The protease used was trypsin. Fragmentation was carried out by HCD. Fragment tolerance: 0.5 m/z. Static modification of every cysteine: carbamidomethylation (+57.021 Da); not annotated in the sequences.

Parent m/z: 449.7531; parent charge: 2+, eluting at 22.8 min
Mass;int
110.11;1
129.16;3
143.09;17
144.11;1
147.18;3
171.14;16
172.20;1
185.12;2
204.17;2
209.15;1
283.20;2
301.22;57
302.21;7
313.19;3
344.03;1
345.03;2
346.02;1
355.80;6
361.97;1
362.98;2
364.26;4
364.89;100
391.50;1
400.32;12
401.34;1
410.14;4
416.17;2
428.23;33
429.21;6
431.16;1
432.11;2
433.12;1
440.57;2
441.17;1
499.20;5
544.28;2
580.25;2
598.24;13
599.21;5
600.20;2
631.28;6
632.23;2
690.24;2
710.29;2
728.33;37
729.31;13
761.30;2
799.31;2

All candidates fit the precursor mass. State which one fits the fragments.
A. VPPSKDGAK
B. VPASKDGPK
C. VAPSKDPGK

Result: C, VAPSKDPGK. Count of matched b and y ions: 3 for A, 8 for B and 12 for C.

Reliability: 99%
Interpreted peaks:
m/z 147.18: y1
m/z 204.17: y2
m/z 301.22: y3
m/z 544.28: y5
m/z 631.28: y6
m/z 728.33: y7
m/z 364.89: y7^2
m/z 799.31: y8
m/z 400.32: y8^2
m/z 171.14: b2
m/z 598.24: b6
m/z 129.16: y1-H2O
m/z 355.80: y7-H2O^2
m/z 143.09: a2
m/z 599.21: b6 13C
m/z 632.23: y6 13C
m/z 729.31: y7 13C